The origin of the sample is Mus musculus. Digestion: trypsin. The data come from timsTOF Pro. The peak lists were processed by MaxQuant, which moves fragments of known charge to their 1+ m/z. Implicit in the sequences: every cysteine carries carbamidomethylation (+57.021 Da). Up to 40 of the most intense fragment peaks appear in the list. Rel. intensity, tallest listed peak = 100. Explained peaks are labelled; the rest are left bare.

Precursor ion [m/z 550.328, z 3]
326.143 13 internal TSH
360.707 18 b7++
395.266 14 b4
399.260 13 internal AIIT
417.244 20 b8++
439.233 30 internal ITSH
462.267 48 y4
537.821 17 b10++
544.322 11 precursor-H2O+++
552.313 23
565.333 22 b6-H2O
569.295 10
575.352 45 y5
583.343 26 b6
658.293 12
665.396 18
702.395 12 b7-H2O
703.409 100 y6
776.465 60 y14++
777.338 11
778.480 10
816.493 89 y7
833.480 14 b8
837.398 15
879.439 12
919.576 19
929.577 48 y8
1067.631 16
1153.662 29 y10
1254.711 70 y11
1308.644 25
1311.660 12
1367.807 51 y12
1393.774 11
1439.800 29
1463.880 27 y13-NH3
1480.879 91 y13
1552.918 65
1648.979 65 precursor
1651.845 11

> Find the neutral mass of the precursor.
Applying (m/z − 1.00728) × 3 yields 1647.962 Da.

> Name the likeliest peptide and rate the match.
#1 PAIITSHLIQLSLSR | 0.99

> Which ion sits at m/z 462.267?
The m/z 462.267 peak is y4, meaning the last 4 residues (SLSR), charge 1+.